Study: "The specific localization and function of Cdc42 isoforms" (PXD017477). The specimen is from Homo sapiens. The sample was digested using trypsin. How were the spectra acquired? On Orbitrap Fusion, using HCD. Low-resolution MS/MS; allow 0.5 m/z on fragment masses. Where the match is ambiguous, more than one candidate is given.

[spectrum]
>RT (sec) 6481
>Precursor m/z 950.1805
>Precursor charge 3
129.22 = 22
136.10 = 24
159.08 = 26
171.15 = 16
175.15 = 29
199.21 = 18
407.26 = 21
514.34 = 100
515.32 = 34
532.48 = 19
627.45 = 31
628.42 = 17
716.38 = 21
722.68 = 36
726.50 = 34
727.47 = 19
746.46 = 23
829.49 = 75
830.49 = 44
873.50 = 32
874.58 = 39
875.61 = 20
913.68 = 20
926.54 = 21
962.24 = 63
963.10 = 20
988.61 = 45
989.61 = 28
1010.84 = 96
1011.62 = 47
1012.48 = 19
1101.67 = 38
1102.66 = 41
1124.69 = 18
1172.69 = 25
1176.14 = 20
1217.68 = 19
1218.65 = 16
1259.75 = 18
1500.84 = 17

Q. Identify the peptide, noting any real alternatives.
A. LMDKVELPPPDLGPSSALNQTLMLLR
Confidence in the match: near certain, 99%

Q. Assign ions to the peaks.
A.
175.15	y1
532.48	y4
746.46	y6
874.58	y7
988.61	y8
1101.67	y9
1172.69	y10
1259.75	y11
722.68	y13^2
1500.84	y14
913.68	y17^2
962.24	y18^2
1010.84	y19^2
716.38	b6
829.49	b7
926.54	b8
514.34	y4-H2O
627.45	y5-H2O
1217.68	b11-H2O
1102.66	b21^2 or b10-H2O
515.32	y4-H2O M+1
830.49	b7 M+1
875.61	y7 M+1
989.61	y8 M+1

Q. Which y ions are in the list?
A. y1, y4, y6, y7, y8, y9, y10, y11, y13, y14, y17, y18 and y19.

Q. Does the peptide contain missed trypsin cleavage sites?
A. 1 in total, after K4.

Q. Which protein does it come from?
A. Conserved oligomeric Golgi complex subunit 6 (COG6, Q9Y2V7), residues 425 to 450.